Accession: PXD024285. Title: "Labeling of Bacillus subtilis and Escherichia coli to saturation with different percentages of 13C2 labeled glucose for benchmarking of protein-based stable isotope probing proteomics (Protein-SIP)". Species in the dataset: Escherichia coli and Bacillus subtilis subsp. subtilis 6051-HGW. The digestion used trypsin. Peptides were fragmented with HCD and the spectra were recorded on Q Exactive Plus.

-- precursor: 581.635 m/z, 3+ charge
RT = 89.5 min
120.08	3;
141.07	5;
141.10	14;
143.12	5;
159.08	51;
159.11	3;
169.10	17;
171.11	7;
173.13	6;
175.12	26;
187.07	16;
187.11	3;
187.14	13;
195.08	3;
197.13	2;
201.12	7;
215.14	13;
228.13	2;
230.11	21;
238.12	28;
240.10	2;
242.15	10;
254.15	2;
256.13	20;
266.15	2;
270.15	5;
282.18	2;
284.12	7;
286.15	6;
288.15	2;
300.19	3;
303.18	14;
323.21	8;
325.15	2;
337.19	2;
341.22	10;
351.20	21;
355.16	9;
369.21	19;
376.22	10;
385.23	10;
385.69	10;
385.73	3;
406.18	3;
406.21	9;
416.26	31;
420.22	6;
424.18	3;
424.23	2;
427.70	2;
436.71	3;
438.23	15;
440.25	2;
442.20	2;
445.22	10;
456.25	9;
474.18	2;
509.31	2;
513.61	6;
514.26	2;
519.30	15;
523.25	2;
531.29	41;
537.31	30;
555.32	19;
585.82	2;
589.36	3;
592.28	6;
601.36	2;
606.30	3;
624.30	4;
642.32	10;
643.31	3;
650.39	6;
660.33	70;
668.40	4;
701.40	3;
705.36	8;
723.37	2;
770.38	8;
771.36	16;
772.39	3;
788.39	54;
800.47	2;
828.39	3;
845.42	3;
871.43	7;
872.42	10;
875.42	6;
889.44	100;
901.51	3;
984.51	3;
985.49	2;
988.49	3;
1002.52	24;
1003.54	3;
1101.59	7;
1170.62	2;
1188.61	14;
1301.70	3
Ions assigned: y1 175.12; y2 303.18; y3 416.26; y4 531.29; y4++ 266.15; y5 660.33; y6 788.39; y7 889.44; y7++ 445.22; y8 1002.52; y9 1101.59; y10 1188.61; y11 1301.70; b2 187.07; b3 284.12; b4 355.16; b5 442.20; y2-NH3 286.15; y4-NH3 514.26; y5-NH3 643.31; y6-H2O 770.38; y6-NH3 771.36; y6-H2O++ 385.69; y7-H2O 871.43; y7-NH3 872.42; y7-NH3++ 436.71; y8-H2O 984.51; y8-NH3 985.49; y10-H2O++ 585.82; b5-H2O 424.18; b7-H2O 624.30; b8-H2O 723.37; a2 159.08; a3 256.13; internal AP-CO 141.10; internal SV-CO 159.11; internal AP 169.10; internal SI-CO 173.13; internal SV 187.11; internal IT-CO 187.14; internal IT-H2O 197.13; internal SI 201.12; internal IT 215.14; internal TQ 230.11; internal LQ 242.15; internal SIS-H2O 270.15; internal ISV-H2O 282.18; internal SIS 288.15; internal ISV 300.19; internal PASI 369.21; internal PASIS 456.25; internal TQED 474.18; internal PASISV 555.32
Putative peptide: DAPASISVITQEDLQR
ID confidence: 0.99
Other contenders: nothing close
Elemental formula: C73H123N21O28 | Calculated mass: 1741.8846 Da | Intensity explained: 72% | Organism: Escherichia coli | Measured neutral mass: 1741.883 Da